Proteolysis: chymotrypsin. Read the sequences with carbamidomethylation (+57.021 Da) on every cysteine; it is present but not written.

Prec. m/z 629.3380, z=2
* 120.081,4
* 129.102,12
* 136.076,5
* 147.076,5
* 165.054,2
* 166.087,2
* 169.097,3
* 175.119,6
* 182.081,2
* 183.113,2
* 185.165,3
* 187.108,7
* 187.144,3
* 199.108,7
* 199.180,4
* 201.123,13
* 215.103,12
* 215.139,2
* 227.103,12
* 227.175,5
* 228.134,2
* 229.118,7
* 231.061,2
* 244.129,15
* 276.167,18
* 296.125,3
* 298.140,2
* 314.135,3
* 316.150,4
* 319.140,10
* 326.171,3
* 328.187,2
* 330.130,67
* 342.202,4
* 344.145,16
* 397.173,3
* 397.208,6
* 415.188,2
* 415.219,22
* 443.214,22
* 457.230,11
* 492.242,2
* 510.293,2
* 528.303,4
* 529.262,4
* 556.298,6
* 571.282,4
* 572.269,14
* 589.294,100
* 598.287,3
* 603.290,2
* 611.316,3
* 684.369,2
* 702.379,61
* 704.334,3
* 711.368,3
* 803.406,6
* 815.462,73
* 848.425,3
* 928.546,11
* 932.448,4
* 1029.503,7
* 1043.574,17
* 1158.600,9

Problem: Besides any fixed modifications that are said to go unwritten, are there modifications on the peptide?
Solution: No modifications to list.

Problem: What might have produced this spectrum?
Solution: VDDIIIPSETR, probability 0.99

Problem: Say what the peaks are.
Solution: 175.12 y1, 187.11 a2, 199.18 internal-II-CO, 201.12 internal-DI-CO, 215.10 b2, 227.18 internal-II, 229.12 internal-DI, 231.06 internal-DD, 276.17 y2, 296.13 internal-PSE-H2O, 314.14 internal-PSE, 330.13 b3, 342.20 internal-DII, 344.15 internal-DDI, 415.22 a4, 443.21 b4, 457.23 internal-DDII, 492.24 y4, 528.30 a5, 556.30 b5, 571.28 y5-H2O, 572.27 y5-NH3, 589.29 y5, 684.37 y6-H2O, 702.38 y6, 815.46 y7, 928.55 y8, 1043.57 y9, 1158.60 y10

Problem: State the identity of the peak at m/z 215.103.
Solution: At m/z 215.103: b2, corresponding to the first 2 residues (VD), charge 1+.

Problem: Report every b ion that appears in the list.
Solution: b2, b3, b4 and b5.

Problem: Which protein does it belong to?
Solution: Propionyl-CoA carboxylase beta chain, mitochondrial (pccb-1, Q20676), residues 499 to 509.